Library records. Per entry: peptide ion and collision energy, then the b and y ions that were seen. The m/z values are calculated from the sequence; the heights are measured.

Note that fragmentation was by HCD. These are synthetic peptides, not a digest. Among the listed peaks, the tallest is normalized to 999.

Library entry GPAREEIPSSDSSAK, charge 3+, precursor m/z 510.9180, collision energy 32
'147.113' '108' "y1"
'155.081' '48' "b2"
'218.150' '29' "y2"
'305.182' '27' "y3"
'320.656' '106' "b6^2+"
'377.198' '89' "b7^2+"
'382.220' '48' "b4"
'389.682' '853' "y8^2+"
'392.214' '125' "y4"
'425.725' '38' "b8^2+"
'507.241' '54' "y5"
'510.746' '247' "y10^2+"
'511.262' '291' "b5"
'594.273' '199' "y6"
'640.305' '999' "b6"
'681.305' '495' "y7"
'688.836' '28' "y13^2+"
'737.363' '52' "y14^2+"
'753.389' '617' "b7"
'778.358' '851' "y8"

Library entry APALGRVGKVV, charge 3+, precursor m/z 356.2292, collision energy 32
'118.086' '527' "y1"
'169.097' '893' "b2"
'217.155' '506' "y2"
'357.735' '108' "y7^2+"
'414.277' '579' "y8^2+"
'449.795' '999' "y9^2+"
'498.322' '837' "y10^2+"
'714.462' '858' "y7"
'827.546' '692' "y8"
'898.583' '542' "y9"

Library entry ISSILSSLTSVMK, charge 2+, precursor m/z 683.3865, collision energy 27
'147.113' '43' "y1"
'201.123' '272' "b2"
'278.153' '76' "y2"
'288.155' '173' "b3"
'377.222' '28' "y3"
'401.239' '263' "b4"
'464.254' '82' "y4"
'483.270' '34' "y9^2+"
'514.324' '66' "b5"
'539.812' '21' "y10^2+"
'565.301' '151' "y5"
'583.328' '38' "y11^2+"
'601.356' '13' "b6"
'626.844' '12' "y12^2+"
'678.385' '98' "y6"
'688.388' '20' "b7"
'765.417' '275' "y7"
'852.450' '999' "y8"
'965.534' '902' "y9"
'1078.618' '134' "y10"
'1165.650' '368' "y11"
'1252.682' '234' "y12"

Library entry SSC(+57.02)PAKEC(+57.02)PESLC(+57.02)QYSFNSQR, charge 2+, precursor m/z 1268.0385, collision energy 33
'175.119' '229' "y1"
'335.102' '154' "b3"
'504.252' '175' "y4"
'651.321' '183' "y5"
'738.353' '391' "y6"
'760.329' '345' "b7"
'901.416' '288' "y7"
'920.360' '268' "b8"
'1016.946' '290' "y16^2+"
'1029.475' '197' "y8"
'1100.991' '813' "y18^2+"
'1181.006' '199' "y19^2+"
'1189.505' '416' "y9"
'1389.622' '257' "y11"
'1615.717' '999' "y13"
'1775.748' '734' "y14"
'1904.790' '518' "y15"